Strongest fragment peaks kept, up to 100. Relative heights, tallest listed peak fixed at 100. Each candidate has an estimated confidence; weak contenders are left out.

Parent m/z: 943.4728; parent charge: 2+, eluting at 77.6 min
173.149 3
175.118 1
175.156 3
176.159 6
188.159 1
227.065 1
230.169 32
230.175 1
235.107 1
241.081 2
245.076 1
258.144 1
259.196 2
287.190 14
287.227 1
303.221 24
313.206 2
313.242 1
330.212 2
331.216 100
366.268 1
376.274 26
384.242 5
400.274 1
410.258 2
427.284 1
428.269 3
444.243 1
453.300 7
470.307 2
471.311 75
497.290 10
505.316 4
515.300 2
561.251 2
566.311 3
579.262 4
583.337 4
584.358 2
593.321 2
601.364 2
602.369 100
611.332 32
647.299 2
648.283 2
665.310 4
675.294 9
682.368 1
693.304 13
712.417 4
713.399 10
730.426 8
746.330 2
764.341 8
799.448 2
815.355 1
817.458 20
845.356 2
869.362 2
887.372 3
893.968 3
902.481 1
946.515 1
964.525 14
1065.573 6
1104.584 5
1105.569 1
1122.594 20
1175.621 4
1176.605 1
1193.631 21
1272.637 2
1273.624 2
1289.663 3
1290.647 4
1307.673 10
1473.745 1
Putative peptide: (tmt)-TPC(triox)NAGTFSQPEK(tmt)
Confidence: 90%
Chemical formula: C74[13C]8H130N18[15N]2O28S
Precursor error: +0.9 ppm
Backbone bonds with an ion: 12 of 12
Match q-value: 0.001
Protein match: Mitotic checkpoint protein BUB3 (BUB3, O43684)
Precursor neutral mass: 1884.931 Da
Residues the ladder does not order: none
Labelled peaks:
376.274  y1
505.316  y2
602.369  y3
730.426  y4
817.458  y5
964.525  y6
1065.573  y7
1122.594  y8
1193.631  y9
1307.673  y10
331.216  b1
428.269  b2
579.262  b3
693.304  b4
764.341  b5
584.358  y3-H2O
712.417  y4-H2O
713.399  y4-NH3
799.448  y5-H2O
946.515  y6-H2O
1104.584  y8-H2O
1105.569  y8-NH3
1175.621  y9-H2O
1176.605  y9-NH3
1289.663  y10-H2O
1290.647  y10-NH3
410.258  b2-H2O
561.251  b3-H2O
675.294  b4-H2O
746.330  b5-H2O
303.221  a1
400.274  a2
665.310  a4
235.107  int(FS)
230.169  cleaved tag

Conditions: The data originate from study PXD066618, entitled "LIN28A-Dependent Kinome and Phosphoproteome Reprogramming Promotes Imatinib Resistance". Sampled organism(s): Homo sapiens. Sample details: material: cells; medium: IMDM with GlutaMAX and 10% fetal bovine serum; extract: pSer/pThr phosphopeptides (Ti4+-IMAC). The digesting enzyme was trypsin. MS/MS on Q Exactive Plus, fragmentation by HCD.